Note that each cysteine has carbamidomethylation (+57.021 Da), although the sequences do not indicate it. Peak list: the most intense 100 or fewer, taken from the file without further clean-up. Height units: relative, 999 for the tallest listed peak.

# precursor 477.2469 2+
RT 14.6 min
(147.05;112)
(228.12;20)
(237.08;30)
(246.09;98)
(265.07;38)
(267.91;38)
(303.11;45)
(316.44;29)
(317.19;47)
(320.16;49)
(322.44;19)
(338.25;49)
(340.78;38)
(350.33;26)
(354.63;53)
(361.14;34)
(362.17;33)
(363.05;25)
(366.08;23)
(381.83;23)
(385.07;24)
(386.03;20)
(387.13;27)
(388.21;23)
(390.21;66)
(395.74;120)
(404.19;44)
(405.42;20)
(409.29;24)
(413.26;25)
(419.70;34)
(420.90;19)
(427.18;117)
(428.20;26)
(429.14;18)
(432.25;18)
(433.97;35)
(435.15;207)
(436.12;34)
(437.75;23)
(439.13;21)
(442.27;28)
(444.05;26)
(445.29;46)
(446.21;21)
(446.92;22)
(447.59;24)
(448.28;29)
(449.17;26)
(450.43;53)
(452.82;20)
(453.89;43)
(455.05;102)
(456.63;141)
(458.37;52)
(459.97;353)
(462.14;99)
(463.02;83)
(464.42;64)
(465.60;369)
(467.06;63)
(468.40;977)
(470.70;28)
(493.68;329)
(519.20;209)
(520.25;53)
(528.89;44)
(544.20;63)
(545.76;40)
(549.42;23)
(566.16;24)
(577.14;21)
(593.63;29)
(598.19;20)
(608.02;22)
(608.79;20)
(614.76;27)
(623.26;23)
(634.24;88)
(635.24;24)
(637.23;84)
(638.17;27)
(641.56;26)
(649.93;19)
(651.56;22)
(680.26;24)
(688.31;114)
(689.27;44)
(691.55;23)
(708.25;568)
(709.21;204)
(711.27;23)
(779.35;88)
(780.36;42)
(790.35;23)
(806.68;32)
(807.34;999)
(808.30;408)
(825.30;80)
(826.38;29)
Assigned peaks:
| m/z | ion |
|---|---|
| 147.05 | y1 +K |
| 246.09 | y2 +V |
| 317.19 | y3 +A |
| 519.20 | y5 +MA |
| 634.24 | y6 +D |
| 395.74 | y7++ +R |
| 320.16 | b2 +YR |
| 435.15 | b3 +D |
| 566.16 | b4 +M |
| 637.23 | b5 +A |
| 708.25 | b6 +A |
| 807.34 | b7 +V |
| 228.12 | y2-H2O |
| 303.11 | b2-NH3 |
| 779.35 | a7 |
| 468.40 | precursor-H2O++ |
| 436.12 | b3 13C |
| 520.25 | y5 13C |
| 635.24 | y6 13C |
| 638.17 | b5 13C |
| 709.21 | b6 13C |
| 808.30 | b7 13C |
Assignment: YRDMAAVK - confident, 99%
Elemental formula: C41H68N12O12S | Calculated monoisotopic mass: 952.4800 Da | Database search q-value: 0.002 | Residues the ladder does not order: none

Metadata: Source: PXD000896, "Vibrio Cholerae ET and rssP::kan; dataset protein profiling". Sample origin: Vibrio cholerae. Pooled culture supernatants (20 µg protein) run on 10% Bis-Tris gel, cut into ten segments, reduced, alkylated, trypsin-digested; nanoLC-MS/MS on NanoAcquity with LTQ Orbitrap Velos, data-dependent top-15 acquisition. The sample: strain: N16961 (El Tor O1); material: culture supernatant; genotype: rssP::kan (rhombosortase VC1981 insertion mutant); medium: LB broth; fraction: gel segment 10. Enzyme: trypsin. Which instrument? LTQ Orbitrap Velos. The fragment scans are low resolution (about ±0.5 m/z).